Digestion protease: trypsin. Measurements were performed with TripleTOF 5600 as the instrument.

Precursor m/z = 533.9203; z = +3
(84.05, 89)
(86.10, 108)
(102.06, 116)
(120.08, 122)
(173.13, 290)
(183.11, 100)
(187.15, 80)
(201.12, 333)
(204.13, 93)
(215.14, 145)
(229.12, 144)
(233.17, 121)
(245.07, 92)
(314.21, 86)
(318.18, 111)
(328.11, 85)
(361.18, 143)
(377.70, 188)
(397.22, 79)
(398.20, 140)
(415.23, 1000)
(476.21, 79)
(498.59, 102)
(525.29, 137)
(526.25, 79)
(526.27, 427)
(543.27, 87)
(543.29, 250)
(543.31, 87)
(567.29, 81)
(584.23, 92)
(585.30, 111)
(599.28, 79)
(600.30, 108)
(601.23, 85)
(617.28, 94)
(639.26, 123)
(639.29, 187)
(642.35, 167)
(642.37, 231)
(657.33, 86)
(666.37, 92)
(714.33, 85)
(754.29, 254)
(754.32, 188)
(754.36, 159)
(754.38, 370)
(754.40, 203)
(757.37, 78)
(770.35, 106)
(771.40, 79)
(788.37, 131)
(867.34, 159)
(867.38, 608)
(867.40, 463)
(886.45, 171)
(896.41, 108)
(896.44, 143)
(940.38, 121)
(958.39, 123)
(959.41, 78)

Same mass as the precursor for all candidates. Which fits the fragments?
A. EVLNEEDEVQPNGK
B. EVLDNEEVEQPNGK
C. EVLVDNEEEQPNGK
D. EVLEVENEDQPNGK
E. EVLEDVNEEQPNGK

A: EVLNEEDEVQPNGK. Matched b and y ions per candidate: 9 for A, 6 for B, 5 for C, 5 for D and 5 for E.

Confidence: 99%
Fragment annotation: 204.13 [y2], 318.18 [y3], 415.23 [y4], 543.29 [y5], 642.35 [y6], 771.40 [y7], 229.12 [b2], 714.33 [b6], 958.39 [b8], 398.20 [y4-NH3], 526.27 [y5-NH3], 754.38 [y7-NH3], 567.29 [b5-H2O], 940.38 [b8-H2O], 102.06 [a1], 201.12 [a2], 314.21 [a3], 86.10 [Imm-L/I]